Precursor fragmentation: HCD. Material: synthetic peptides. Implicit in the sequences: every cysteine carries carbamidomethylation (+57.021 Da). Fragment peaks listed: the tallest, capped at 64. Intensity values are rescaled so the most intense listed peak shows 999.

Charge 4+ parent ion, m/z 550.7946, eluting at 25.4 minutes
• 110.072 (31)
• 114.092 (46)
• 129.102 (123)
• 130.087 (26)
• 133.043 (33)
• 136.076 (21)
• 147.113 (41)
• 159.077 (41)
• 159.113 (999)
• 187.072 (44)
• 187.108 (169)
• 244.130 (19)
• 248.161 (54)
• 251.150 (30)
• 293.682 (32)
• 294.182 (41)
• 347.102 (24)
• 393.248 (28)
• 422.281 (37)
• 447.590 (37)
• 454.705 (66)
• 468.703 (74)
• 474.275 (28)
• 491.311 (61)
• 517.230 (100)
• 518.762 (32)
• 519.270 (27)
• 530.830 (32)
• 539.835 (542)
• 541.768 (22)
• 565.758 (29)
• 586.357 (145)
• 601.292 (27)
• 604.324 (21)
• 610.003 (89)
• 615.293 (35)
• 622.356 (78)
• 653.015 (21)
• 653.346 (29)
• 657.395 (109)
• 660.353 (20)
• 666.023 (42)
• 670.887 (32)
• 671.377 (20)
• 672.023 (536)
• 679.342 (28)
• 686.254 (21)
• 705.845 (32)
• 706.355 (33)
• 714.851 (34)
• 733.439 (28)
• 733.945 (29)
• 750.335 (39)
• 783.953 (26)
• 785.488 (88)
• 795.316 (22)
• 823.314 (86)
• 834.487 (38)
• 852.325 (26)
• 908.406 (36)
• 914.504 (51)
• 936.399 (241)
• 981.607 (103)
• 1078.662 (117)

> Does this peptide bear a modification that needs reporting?
No reportable modification.

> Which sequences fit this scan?
SVGECTTHHLPPVKAPLQTK, probability 0.99

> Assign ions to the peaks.
110.072	imm. H
129.102	y_1-H2O
130.087	y_1-NH3
133.043	imm. C(cam)
147.113	y_1
159.077	internal GE-CO
159.113	a_2
187.072	internal GE
187.108	b_2
244.130	b_3
248.161	y_2
251.150	internal HL
293.682	y_5²⁺
294.182	internal PPV
347.102	internal GEC
393.248	y_7²⁺
491.311	y_9²⁺
530.830	y_10-H2O²⁺
539.835	y_10²⁺
586.357	y_5
610.003	y_16³⁺
653.015	y_17³⁺
653.346	y_17³⁺ iso1
657.395	y_6
672.023	y_18³⁺
733.439	y_13²⁺
733.945	y_13²⁺ iso1
783.953	y_14²⁺
785.488	y_7
834.487	y_15²⁺
914.504	y_16²⁺
981.607	y_9
1078.662	y_10

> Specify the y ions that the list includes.
y1, y2, y5, y6, y7, y9, y10, y13, y14, y15, y16, y17 and y18.

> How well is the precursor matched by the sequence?
Calculation gives m/z 550.7940, hence an error of +1.0 ppm.

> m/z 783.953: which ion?
The peak at m/z 783.953 is y_14²⁺: the last 14 residues (THHLPPVKAPLQTK), charge 2+.

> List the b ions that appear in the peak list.
b2 and b3.